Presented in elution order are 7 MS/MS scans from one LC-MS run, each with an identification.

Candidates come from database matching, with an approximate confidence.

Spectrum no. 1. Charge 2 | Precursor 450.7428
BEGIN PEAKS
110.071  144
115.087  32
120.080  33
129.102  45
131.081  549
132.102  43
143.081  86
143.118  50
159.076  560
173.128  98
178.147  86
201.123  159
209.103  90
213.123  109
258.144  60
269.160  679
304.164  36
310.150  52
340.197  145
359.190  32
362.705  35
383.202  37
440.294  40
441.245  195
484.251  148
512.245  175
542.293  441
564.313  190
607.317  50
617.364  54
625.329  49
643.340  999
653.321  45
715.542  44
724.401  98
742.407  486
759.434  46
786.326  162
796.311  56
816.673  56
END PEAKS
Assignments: 110.071 is H immonium; 131.081 is a2; 132.102 is y1; 159.076 is b2; 173.128 is VT-CO internal; 201.123 is VT internal; 209.103 is AH internal; 258.144 is b3; 269.160 is y2; 310.150 is TAH internal; 340.197 is y3; 359.190 is b4; 362.705 is y7-H2O^2; 441.245 is y4; 542.293 is y5; 625.329 is y6-H2O; 643.340 is y6; 724.401 is y7-H2O; 742.407 is y7
Putative peptide: SAVTTTAHL (0.99)
Modified residues: none | Species: Homo sapiens | Precursor neutral mass: 899.471 Da | Residues the ladder does not order: S1-A2

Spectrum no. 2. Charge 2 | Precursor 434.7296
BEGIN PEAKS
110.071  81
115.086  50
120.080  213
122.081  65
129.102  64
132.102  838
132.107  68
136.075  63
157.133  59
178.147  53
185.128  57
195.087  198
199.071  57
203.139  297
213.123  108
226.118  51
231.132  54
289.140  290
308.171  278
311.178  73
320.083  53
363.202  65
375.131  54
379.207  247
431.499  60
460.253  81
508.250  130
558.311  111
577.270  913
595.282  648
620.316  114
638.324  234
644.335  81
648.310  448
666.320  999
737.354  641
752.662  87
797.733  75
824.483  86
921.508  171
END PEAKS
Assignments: 110.071 is H immonium; 132.102 is y1; 185.128 is y2-H2O; 195.087 is b2; 203.139 is y2; 289.140 is b6-H2O^2; 308.171 is b3; 379.207 is b4; 508.250 is b5; 577.270 is b6-H2O; 595.282 is b6; 638.324 is a7; 648.310 is b7-H2O; 666.320 is b7; 737.354 is b8
Putative peptide: HGIAESAAL (0.99)
Modified residues: none | Species: Homo sapiens | Precursor neutral mass: 867.445 Da | Residues the ladder does not order: H1-G2

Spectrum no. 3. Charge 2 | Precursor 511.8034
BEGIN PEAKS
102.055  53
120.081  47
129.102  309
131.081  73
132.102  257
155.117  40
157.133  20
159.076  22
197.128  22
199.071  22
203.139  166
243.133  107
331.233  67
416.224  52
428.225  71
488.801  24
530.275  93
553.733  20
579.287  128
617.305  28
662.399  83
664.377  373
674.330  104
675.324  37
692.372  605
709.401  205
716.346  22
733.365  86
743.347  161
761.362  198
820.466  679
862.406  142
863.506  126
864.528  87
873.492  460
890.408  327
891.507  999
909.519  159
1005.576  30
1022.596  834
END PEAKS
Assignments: 131.081 is a2; 132.102 is y1; 159.076 is b2; 203.139 is y2; 331.233 is y3; 416.224 is b4; 579.287 is b5; 664.377 is a6; 692.372 is b6; 820.466 is b7; 863.506 is a8; 864.528 is y7; 873.492 is b8-H2O; 891.507 is b8; 1022.596 is precursor
Putative peptide: SATRYIKAL (0.99)
Modified residues: none | Species: Homo sapiens | Precursor neutral mass: 1021.592 Da | Residues the ladder does not order: S1-A2, T3-R4

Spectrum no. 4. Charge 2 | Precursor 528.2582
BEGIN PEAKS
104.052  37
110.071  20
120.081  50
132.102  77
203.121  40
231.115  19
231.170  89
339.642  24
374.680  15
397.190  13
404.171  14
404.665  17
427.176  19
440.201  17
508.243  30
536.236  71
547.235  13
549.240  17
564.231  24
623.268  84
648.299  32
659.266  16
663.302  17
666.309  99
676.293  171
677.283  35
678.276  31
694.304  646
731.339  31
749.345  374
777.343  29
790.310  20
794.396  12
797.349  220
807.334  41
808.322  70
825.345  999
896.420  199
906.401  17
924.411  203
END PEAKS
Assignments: 104.052 is M immonium; 110.071 is H immonium; 120.081 is F immonium; 132.102 is y1; 203.121 is MV-CO internal; 231.115 is MV internal; 231.170 is y2; 404.171 is b7-H2O^2; 404.665 is b7-NH3^2; 427.176 is HSAM internal; 508.243 is a4; 536.236 is b4; 623.268 is b5; 666.309 is a6; 676.293 is b6-H2O; 677.283 is b6-NH3; 694.304 is b6; 794.396 is y7; 797.349 is a7; 807.334 is b7-H2O; 808.322 is b7-NH3; 825.345 is b7; 896.420 is a8; 906.401 is b8-H2O; 924.411 is b8
Putative peptide: FNHHSAMVL (0.99)
Modified residues: none | Species: Homo sapiens | Precursor neutral mass: 1054.502 Da | Residues the ladder does not order: F1-N2

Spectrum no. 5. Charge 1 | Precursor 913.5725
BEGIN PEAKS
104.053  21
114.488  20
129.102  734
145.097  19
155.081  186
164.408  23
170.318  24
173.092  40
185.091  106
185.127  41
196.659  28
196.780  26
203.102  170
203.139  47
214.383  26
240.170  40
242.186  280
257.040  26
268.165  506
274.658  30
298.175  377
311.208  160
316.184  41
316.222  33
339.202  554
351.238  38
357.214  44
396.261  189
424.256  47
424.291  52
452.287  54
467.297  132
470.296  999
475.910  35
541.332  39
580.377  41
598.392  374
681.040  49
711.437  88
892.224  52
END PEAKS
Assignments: 185.127 is y2-H2O; 203.102 is b2; 203.139 is y2; 268.165 is PGL internal; 316.184 is b3; 316.222 is y3; 339.202 is PGLA internal; 396.261 is IKPG internal; 470.296 is y5; 541.332 is b5; 598.392 is y6; 711.437 is b7
Putative peptide: TTIKPGLAL (0.99)
Modified residues: none | Species: Homo sapiens | Precursor neutral mass: 912.565 Da | Residues the ladder does not order: A8-L9

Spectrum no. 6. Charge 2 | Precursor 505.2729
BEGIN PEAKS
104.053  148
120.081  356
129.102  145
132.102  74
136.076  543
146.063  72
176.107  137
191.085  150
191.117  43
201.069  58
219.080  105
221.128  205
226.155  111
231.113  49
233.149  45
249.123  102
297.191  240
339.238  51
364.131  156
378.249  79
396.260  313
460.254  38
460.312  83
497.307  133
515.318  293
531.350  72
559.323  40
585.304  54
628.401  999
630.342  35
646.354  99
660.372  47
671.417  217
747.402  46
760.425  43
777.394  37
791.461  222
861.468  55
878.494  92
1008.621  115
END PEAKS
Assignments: 104.053 is M immonium; 132.102 is y1; 136.076 is Y immonium; 191.085 is a2; 201.069 is b2-H2O; 219.080 is b2; 233.149 is y2; 297.191 is PAK internal; 364.131 is b3-H2O; 396.260 is PAKV internal; 460.254 is YPAK internal; 460.312 is y4; 497.307 is PAKVT internal; 531.350 is y5; 628.401 is y6; 777.394 is b7; 791.461 is y7; 861.468 is y8-NH3; 878.494 is y8
Putative peptide: MSYPAKVTL (0.99)
Modified residues: none | Species: Homo sapiens | Precursor neutral mass: 1008.531 Da | Residues the ladder does not order: K6-V7

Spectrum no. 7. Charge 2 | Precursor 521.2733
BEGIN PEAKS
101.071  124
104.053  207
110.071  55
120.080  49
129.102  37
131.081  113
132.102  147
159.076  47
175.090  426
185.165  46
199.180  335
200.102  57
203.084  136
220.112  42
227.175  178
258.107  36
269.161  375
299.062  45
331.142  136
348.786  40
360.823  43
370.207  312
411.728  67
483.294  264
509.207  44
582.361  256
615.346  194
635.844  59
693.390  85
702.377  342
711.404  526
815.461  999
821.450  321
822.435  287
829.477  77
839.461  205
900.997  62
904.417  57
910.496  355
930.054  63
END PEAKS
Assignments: 101.071 is Q immonium; 104.053 is M immonium; 110.071 is H immonium; 132.102 is y1; 175.090 is a2; 200.102 is AQ internal; 203.084 is b2; 258.107 is QE internal; 269.161 is y2; 331.142 is b3; 370.207 is y3; 483.294 is y4; 582.361 is y5; 693.390 is y6-H2O; 711.404 is y6; 821.450 is y7-H2O; 822.435 is y7-NH3; 839.461 is y7; 910.496 is y8
Putative peptide: MAQEVLTHL (0.99)
Modified residues: none | Species: Homo sapiens | Precursor neutral mass: 1040.532 Da | Residues the ladder does not order: none

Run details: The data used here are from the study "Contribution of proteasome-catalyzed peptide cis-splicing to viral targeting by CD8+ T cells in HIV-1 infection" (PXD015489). Sample from Homo sapiens. The sample: strain: CD4.221 HLA-C*03:03 transfectant; material: B cell line cells; treatment: HIV-1 NL4-3 infection; extract: HLA class I-bound peptides (W6/32 immunoprecipitation). Keep in mind that nobody digested this sample with a protease before measuring it. The instrument was Orbitrap Fusion Lumos.